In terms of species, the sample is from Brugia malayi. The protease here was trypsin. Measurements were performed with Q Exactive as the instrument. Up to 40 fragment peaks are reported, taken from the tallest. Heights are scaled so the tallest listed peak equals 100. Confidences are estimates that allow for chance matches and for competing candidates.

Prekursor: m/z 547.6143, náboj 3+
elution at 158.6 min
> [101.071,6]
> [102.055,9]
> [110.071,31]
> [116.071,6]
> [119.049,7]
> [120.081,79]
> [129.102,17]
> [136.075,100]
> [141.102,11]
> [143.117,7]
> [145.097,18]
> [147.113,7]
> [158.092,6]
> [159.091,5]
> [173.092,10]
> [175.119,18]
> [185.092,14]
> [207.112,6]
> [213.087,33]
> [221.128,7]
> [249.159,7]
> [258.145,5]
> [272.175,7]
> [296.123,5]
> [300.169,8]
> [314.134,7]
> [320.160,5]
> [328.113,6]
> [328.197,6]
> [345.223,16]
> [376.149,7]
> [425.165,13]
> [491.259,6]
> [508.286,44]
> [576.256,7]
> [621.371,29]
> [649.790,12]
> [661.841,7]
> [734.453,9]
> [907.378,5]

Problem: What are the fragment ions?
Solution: 175.119: y1 +R, 345.223: y3 +GL, 508.286: y4 +Y, 621.371: y5 +I, 734.453: y6 +L, 173.092: b2 +TA, 320.160: b3 +F, 907.378: b8, 158.092: y1-NH3, 328.197: y3-NH3, 491.259: y4-NH3, 145.097: a2, 185.092: internal PD-CO, 213.087: internal PD, 328.113: internal DPD, 376.149: internal PDY, 425.165: internal PDPD, 120.081: Imm-F, 136.075: Imm-Y

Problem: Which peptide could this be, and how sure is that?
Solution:
- TAFPDPDYLIYGLR | 99%

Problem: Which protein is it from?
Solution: Uncharacterized protein (Bm10521, A0A4E9FPK5), residues 30 to 43; it is shared, with other genes numbering 1.

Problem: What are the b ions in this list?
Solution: b2, b3 and b8.

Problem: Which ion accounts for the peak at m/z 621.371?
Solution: The signal at m/z 621.371 is annotated y5: the last 5 residues (IYGLR), charge 1+.

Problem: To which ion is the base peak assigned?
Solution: m/z 136.075 represents Imm-Y, namely the immonium ion of tyrosine.